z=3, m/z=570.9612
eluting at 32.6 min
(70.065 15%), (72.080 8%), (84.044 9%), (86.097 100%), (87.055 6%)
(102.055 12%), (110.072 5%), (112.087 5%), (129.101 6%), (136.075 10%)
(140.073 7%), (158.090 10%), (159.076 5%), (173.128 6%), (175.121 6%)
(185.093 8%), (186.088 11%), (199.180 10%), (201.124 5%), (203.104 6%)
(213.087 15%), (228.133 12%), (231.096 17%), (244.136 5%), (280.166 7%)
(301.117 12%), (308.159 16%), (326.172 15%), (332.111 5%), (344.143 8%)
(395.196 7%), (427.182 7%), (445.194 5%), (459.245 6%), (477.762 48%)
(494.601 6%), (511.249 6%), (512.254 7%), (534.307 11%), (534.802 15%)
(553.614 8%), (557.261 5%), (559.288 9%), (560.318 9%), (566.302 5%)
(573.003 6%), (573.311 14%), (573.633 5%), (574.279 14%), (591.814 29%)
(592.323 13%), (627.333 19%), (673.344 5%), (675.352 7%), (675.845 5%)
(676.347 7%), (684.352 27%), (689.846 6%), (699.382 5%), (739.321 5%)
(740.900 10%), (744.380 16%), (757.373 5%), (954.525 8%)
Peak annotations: 175.121 y(1) +R, 459.245 y(3) +HF, 574.279 y(4) +D, 673.344 y(5) +V, 744.380 y(6) +A, 954.525 y(8) +PL, 477.762 y(8)++, 534.307 y(9)++ +I, 591.814 y(10)++ +D, 627.333 y(11)++ +A, 684.352 y(12)++ +N, 740.900 y(13)++ +L, 231.096 b(2) +ET, 757.373 b(7), 158.090 y(1)-NH3, 675.352 y(12)-H2O++, 675.845 y(12)-NH3++, 213.087 b(2)-H2O, 326.172 b(3)-H2O, 511.249 b(5)-H2O, 102.055 a(1), 203.104 a(2), 186.088 internal NA, 228.133 internal LN, 301.117 internal NAD, 70.065 immonium P, 72.080 immonium V, 84.044 immonium E-H2O, 86.097 immonium L/I, 87.055 immonium N, 110.072 immonium H, 112.087 immonium R-NH3, 676.347 y(12)-NH3++ M+1
Best match: ETLNADIPLAVDHFR (0.99)
Mods: none | Calculated monoisotopic mass: 1709.8737 Da | Precursor mass error: -7.0 ppm | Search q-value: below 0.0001 | Protein match: Aldehyde dehydrogenase (aldB-I, Q88QE9) | Precursor neutral mass: 1709.862 Da | Residues whose order the peaks leave open: E1-T2, P8-L9, H13-F14

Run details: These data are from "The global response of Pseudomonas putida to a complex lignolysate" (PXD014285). Source species: Pseudomonas putida KT2440. Cell pellet proteins extracted, quantified by BioRad DC assay, reduced, alkylated, trypsin digested; 20 ug peptides analysed on Agilent 1290 UHPLC coupled to 6550 iFunnel Q-TOF. Experimental condition: strain: KT2440; material: cell pellet; time: 10 hours. The proteins underwent trypsin digestion. For these measurements the instrument was 6550 iFunnel Q-TOF LC/MS.